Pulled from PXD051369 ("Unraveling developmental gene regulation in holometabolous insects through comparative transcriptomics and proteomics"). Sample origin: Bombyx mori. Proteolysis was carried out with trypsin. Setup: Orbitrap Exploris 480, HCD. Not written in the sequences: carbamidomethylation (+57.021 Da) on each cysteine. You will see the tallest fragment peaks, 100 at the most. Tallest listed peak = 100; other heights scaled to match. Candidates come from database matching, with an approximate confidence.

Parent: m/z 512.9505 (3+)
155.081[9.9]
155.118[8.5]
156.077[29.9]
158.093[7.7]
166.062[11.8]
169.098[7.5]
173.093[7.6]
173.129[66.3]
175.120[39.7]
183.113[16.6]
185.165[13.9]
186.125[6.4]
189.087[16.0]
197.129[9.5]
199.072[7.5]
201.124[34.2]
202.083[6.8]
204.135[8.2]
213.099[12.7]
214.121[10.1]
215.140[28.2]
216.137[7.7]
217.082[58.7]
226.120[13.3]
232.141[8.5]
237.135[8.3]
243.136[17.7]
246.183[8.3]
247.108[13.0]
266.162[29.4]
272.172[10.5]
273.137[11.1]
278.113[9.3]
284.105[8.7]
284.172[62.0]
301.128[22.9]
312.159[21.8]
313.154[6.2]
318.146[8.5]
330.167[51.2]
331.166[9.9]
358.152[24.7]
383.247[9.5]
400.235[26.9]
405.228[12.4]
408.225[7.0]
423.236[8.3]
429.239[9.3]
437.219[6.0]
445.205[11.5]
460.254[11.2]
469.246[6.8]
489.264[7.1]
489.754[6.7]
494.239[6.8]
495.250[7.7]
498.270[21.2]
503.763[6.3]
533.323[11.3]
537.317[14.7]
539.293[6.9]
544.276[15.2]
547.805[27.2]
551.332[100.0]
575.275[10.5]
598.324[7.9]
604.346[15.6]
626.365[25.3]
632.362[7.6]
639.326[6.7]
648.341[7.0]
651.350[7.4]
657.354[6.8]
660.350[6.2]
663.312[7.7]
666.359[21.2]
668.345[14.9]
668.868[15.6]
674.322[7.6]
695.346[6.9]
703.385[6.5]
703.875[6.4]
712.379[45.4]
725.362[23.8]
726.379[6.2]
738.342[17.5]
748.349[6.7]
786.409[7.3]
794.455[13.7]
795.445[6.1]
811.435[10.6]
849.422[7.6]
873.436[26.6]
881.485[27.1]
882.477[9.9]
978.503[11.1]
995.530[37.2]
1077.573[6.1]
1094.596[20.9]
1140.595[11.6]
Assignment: LSEIVNSKDPAVHK, probability 99%
Chemical formula: C67H113N19O22 | Precursor mass error: -0.7 ppm | Explained intensity: 56% | Bond coverage: 10 of 13 | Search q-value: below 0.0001 | Measured neutral mass: 1535.830 Da | Order taken from the database: P10-V12, H13-K14
Peak annotations: 551.332 y5 | 173.129 a2 | 284.172 y2 | 217.082 int. SE | 330.167 b3 | 712.379 y13++ | 995.530 y9 | 201.124 b2 | 266.162 y2-H2O | 215.140 int. EI-CO | 547.805 y10++ | 881.485 y8 | 312.159 b3-H2O | 666.359 y6 | 498.270 y9++ | 1094.596 y10 | 243.136 int. EI | 183.113 b2-H2O | 189.087 int. SE-CO | 668.868 y12++ | 604.346 y11++ | 794.455 y7 | 405.228 int. PAVH | 445.205 int. NSKD | 978.503 y9-NH3 | 214.121 int. VN | 429.239 int. SEIV | 237.135 int. VH | 216.137 int. SK | 199.072 int. SE-H2O | 169.098 int. PA | 489.264 y9-H2O++ | 539.293 y10-NH3++ | 202.083 int. NS | 489.754 y9-NH3++ | 703.385 y13-H2O++ | 186.125 int. VN-CO | 703.875 y13-NH3++ | 660.350 y12-NH3++ | 1077.573 y10-NH3